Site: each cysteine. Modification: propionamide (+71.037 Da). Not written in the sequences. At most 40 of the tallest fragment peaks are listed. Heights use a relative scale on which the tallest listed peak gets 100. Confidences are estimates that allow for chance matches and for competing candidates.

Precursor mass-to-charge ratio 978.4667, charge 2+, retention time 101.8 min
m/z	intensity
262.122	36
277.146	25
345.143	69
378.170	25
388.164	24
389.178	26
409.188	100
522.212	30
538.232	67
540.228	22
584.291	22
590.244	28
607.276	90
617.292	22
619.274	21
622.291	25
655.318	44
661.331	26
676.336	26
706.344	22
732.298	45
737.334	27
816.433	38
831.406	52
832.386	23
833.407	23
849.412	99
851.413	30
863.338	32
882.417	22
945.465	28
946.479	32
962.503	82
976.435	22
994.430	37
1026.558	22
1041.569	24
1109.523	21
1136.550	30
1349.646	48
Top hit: NFFEPTLLCNVTQDML (99%)
Mods: only the fixed ones
Elemental formula: C87H134N20O27S2
Monoisotopic mass: 1954.9169 Da
Backbone bonds with an ion: 9 of 15
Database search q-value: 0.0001
Protein: Succinate-semialdehyde dehydrogenase, mitochondrial (ALDH5A1, P51649)
Location: 418-433
Organism: Homo sapiens
Observed mass: 1954.919 Da
Cleavage: one end was not made by the enzyme
Order taken from the database: N1-F2, P5-L7, T12-Q13, D14-L16
Annotation: 262.122 is b2, 345.143 is int(TQD), 378.170 is y3, 388.164 is int(CNV), 409.188 is b3, 538.232 is b4, 590.244 is y5-17, 607.276 is y5, 706.344 is y6, 831.406 is b7-18, 832.386 is b7-17, 849.412 is b7, 945.465 is b8-17, 962.503 is b8, 976.435 is y8-18, 994.430 is y8, 1136.550 is b9, 1349.646 is b11

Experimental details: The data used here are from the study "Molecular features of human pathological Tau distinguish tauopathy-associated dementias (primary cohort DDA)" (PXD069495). Material from Homo sapiens was analysed. Sample details: material: cerebral cortex; clinical group: Alzheimer disease; extract: sarkosyl-insoluble fraction. Digestion of the proteins employed trypsin. Analysis was carried out on timsTOF Pro.